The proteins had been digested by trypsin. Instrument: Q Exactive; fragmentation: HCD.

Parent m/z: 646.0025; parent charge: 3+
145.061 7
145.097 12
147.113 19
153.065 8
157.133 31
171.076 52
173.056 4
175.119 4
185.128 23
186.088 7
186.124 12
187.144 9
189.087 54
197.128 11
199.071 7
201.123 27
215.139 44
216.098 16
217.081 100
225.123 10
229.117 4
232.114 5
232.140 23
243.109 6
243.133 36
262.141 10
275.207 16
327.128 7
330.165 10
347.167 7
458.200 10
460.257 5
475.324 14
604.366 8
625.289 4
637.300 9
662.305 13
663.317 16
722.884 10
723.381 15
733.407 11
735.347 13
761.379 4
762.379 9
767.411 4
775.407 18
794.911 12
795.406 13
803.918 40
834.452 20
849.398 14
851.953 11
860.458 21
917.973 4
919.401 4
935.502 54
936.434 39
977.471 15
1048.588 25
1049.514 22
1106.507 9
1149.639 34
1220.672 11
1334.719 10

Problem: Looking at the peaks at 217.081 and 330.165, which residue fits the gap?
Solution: Peak-to-peak difference 113.084; matches leucine or isoleucine (L/I), residue mass 113.084.

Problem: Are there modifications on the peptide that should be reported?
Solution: No.

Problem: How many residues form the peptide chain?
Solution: Length: 18 residues.

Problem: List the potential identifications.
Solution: TDLGSQNATLTTEESIKK
Estimated confidence: firm, 99%
Other contenders: -

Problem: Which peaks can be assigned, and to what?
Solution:
* 145.061 = internal GS
* 147.113 = y1
* 186.088 = internal NA
* 187.144 = internal TL-CO
* 189.087 = a2
* 197.128 = internal TL-H2O
* 199.071 = b2-H2O
* 201.123 = internal SI
* 215.139 = internal TL
* 216.098 = internal SQ
* 217.081 = b2
* 229.117 = internal DL
* 243.109 = internal QN
* 275.207 = y2
* 330.165 = b3
* 475.324 = y4
* 604.366 = y5
* 722.884 = y13-H2O++
* 723.381 = y13-NH3++
* 733.407 = y6
* 775.407 = y14++
* 794.911 = y15-H2O++
* 795.406 = y15-NH3++
* 803.918 = y15++
* 834.452 = y7
* 851.953 = y16-NH3++
* 860.458 = y16++
* 917.973 = y17++
* 935.502 = y8
* 1048.588 = y9
* 1149.639 = y10
* 1220.672 = y11
* 1334.719 = y12

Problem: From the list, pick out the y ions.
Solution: y1, y2, y4, y5, y6, y7, y8, y9, y10, y11, y12, y14, y15, y16 and y17.

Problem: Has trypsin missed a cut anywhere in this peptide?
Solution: Yes: after K17 (1 in all).

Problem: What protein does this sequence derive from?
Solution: Uncharacterized protein (TRIADDRAFT_37770, B3RWQ8, Trichoplax adhaerens), residues 202 to 219.

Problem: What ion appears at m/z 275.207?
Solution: The peak at m/z 275.207 is assigned to y2, which represents the last 2 residues (KK), charge 1+.